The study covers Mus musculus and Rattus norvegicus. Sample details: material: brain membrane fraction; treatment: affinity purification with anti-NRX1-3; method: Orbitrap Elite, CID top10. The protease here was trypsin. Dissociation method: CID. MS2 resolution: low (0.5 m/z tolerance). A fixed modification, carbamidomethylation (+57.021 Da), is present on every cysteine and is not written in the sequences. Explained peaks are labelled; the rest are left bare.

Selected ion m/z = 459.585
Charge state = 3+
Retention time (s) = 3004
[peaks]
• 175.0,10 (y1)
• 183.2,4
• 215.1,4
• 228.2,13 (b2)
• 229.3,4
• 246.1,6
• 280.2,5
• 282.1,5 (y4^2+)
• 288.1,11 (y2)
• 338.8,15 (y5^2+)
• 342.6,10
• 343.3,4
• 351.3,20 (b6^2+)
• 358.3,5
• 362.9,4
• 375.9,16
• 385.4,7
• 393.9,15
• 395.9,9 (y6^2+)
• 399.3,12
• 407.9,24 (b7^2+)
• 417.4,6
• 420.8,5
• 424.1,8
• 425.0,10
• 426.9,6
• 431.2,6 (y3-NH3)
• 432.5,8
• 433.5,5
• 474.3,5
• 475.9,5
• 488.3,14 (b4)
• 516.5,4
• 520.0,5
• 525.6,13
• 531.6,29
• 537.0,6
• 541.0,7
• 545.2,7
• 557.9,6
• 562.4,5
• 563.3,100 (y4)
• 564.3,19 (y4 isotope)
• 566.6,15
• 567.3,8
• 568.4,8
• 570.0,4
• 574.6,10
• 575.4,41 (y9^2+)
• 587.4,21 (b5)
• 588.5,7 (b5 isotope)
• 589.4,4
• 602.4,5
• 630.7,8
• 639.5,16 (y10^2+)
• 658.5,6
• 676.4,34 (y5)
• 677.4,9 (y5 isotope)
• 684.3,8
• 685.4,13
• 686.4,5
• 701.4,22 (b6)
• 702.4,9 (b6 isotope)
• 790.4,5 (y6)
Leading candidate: VKLM[Oxidation]VNLDCIR - secure
Modified residues: oxidation on M4
Chemical formula: C58H105N17O17S2
Theoretical neutral mass: 1375.7316 Da
Matched intensity: 55%
Backbone bonds with an ion: 8 of 10
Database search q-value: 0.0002